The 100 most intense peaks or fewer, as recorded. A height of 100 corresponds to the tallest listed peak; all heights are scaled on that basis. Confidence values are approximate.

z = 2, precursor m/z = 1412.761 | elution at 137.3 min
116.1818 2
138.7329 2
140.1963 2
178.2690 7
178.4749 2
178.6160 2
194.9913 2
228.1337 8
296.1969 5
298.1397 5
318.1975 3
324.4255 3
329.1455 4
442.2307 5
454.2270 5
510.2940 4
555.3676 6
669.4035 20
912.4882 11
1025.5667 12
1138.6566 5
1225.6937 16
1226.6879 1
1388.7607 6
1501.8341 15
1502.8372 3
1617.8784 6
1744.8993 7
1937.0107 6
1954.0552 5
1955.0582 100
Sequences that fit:
* LNVDIDSLPLQDLYSIIQDNPGLLR (very strong, 99%)
Modifications: none
Formula: C126H206N32O41
Calculated monoisotopic mass: 2823.5018 Da
Intensity explained: 80%
Bonds covered: 12 of 24
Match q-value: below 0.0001
Explained peaks: 228.1337 = b2, 329.1455 = int. NVD, 442.2307 = b4, 454.2270 = int. PLQD, 555.3676 = y5, 669.4035 = y6, 912.4882 = y8, 1025.5667 = y9, 1138.6566 = y10, 1225.6937 = y11, 1226.6879 = y11 13C, 1388.7607 = y12, 1501.8341 = y13, 1502.8372 = y13 13C, 1744.8993 = y15, 1955.0582 = y17

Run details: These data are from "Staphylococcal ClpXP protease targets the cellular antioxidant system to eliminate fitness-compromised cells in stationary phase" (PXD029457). Origin (species): Staphylococcus aureus. Enzyme used for proteolysis: trypsin. Spectra from Orbitrap Fusion Lumos.